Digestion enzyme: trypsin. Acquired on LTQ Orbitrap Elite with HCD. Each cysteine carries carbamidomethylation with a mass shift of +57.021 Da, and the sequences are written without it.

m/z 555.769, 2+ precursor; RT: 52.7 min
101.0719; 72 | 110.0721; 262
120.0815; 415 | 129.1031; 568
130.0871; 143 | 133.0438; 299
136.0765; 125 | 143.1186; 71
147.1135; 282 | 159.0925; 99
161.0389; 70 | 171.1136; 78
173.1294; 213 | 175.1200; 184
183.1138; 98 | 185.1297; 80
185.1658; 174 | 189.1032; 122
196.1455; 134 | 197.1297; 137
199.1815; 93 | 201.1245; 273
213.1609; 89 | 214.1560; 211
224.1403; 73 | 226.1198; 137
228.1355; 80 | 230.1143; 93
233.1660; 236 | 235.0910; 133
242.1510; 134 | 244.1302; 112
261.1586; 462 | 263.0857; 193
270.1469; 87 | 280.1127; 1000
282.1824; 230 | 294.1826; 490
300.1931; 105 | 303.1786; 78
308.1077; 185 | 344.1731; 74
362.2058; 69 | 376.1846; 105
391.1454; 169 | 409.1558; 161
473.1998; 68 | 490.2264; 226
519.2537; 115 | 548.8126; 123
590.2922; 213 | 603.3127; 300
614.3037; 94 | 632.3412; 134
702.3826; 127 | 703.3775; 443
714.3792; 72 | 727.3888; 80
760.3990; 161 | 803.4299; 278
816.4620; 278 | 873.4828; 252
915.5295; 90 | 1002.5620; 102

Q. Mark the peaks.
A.
120.0815  immonium F
129.1031  y1-H2O
130.0871  y1-NH3
133.0438  a1
147.1135  y1
244.1302  y2-NH3
261.1586  y2
280.1127  a2
308.1077  b2
376.1846  y3
391.1454  b3-H2O
409.1558  b3
473.1998  y4-NH3
490.2264  y4
603.3127  y5
702.3826  y6
803.4299  y7

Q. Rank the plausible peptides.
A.
1. CFTVLNDNK: 99%